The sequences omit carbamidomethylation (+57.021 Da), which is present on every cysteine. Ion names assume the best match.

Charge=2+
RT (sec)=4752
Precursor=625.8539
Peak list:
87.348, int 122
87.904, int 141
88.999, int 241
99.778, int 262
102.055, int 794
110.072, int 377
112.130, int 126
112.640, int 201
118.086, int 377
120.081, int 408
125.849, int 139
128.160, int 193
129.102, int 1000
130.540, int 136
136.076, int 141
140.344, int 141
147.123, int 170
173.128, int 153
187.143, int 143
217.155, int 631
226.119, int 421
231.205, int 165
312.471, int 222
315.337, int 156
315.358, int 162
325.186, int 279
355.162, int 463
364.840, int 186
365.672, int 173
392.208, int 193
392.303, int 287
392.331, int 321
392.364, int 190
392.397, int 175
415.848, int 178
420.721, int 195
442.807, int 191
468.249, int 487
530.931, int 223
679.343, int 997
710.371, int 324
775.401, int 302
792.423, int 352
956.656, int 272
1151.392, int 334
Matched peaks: {"118.09": "y1 +V", "217.16": "y2 +V", "325.19": "b3 +NPL", "679.34": "b6 +PQE", "792.42": "b7 +L", "775.40": "b7-NH3", "355.16": "int(PQE)", "468.25": "int(LPQE)", "710.37": "int(PQELLE)", "102.06": "Imm-E"}
Best candidate: NPLPQELLEVV
P(correct): 99%
Modified residues: none
Formula: C57H95N13O18
Error: +1.2 ppm
Backbone bonds with an ion: 5 of 10
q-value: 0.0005
Observed mass: 1249.693 Da

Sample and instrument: Biological source: Schistosoma mansoni. Experimental condition: material: esophageal fragment; time: adult, 45 days after mouse infection. Proteins were proteolysed with trypsin.